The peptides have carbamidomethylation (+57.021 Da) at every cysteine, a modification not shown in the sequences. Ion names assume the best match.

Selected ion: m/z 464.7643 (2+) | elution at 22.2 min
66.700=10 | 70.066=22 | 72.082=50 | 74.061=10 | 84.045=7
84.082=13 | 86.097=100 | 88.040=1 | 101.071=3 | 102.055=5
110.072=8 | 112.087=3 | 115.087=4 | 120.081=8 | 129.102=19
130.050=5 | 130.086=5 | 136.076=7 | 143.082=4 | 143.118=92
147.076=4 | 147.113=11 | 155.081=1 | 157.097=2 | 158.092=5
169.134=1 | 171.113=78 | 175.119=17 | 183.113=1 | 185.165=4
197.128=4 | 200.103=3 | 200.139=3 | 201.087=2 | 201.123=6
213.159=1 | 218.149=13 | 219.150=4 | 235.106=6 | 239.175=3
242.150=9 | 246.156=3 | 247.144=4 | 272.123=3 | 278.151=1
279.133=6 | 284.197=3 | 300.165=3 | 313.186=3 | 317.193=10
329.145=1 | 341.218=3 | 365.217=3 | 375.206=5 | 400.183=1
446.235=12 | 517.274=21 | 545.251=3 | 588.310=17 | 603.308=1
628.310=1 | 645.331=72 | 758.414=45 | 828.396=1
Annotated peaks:
- 72.08: V immonium
- 84.05: E-H2O immonium
- 86.10: L/I immonium
- 102.06: E immonium
- 112.09: R-NH3 immonium
- 115.09: int. AA-CO
- 143.08: int. AA
- 143.12: a2
- 158.09: y1-NH3
- 171.11: b2
- 175.12: y1
- 185.17: int. VL-CO
- 200.10: int. GAA
- 201.09: int. AE
- 213.16: int. VL
- 242.15: int. LGA
- 246.16: y2
- 272.12: int. AAE
- 284.20: b3
- 300.17: y3-NH3
- 313.19: int. LGAA
- 317.19: y3
- 329.15: int. GAAE
- 341.22: b4
- 446.24: y4
- 517.27: y5
- 588.31: y6
- 628.31: y7-NH3
- 645.33: y7
- 758.41: y8
Candidate: AVLGAAEAAR
Reliability: very high, 99%
Could also be: none
Formula: C39H69N13O13; Calculated monoisotopic mass: 927.5138 Da; Precursor mass error: +0.3 ppm; Share of listed intensity explained: 75%; Source protein: Glycine dehydrogenase (decarboxylating) (gcvP, Q1D7X2); Order not fixed by the main ion series: A1-V2

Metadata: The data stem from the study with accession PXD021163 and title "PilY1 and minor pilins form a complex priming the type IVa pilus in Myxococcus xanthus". The sample derives from Myxococcus xanthus DK 1622. Peptides were generated by digestion with trypsin. The spectra were recorded on Q Exactive.